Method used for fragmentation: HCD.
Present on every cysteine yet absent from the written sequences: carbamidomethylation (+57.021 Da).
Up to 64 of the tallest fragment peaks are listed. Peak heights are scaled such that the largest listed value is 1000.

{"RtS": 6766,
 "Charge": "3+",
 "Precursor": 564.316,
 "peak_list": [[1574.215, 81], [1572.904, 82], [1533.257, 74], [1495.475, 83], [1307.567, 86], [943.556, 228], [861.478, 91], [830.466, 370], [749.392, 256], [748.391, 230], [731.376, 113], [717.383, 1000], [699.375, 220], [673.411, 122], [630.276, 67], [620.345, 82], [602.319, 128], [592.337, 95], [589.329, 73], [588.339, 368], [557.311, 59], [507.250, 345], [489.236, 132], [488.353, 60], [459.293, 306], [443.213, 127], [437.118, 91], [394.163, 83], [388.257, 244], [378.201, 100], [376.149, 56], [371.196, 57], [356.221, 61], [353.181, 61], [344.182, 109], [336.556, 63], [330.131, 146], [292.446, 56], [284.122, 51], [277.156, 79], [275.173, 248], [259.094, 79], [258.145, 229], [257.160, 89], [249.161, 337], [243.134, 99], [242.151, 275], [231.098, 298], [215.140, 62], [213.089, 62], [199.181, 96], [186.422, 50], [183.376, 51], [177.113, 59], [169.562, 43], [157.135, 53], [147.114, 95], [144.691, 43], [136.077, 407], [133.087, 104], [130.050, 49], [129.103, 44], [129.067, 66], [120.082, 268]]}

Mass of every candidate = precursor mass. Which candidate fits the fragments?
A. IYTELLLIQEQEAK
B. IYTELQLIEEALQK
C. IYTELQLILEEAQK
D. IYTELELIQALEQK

B (IYTELQLIEEALQK). Matched b and y ion counts: 4 for A, 13 for B, 10 for C and 6 for D.

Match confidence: 0.99
Identified fragments:
129.10	y1-H2O
136.08	Y immonium
147.11	y1
213.09	internal TE-H2O
215.14	internal EL-CO
231.10	internal TE
242.15	internal LQ
243.13	internal EL
249.16	a2
257.16	y2-H2O
258.15	y2-NH3
259.09	internal EE
275.17	y2
277.16	b2
330.13	internal EEA
344.18	internal TEL
356.22	internal LIE
371.20	internal ELQ
378.20	b3
388.26	y3
394.16	internal YTE
459.29	y4
489.24	b4-H2O
507.25	b4
588.34	y5
602.32	b5-H2O
699.38	y6-H2O
717.38	y6
748.39	b6
830.47	y7
861.48	b7
943.56	y8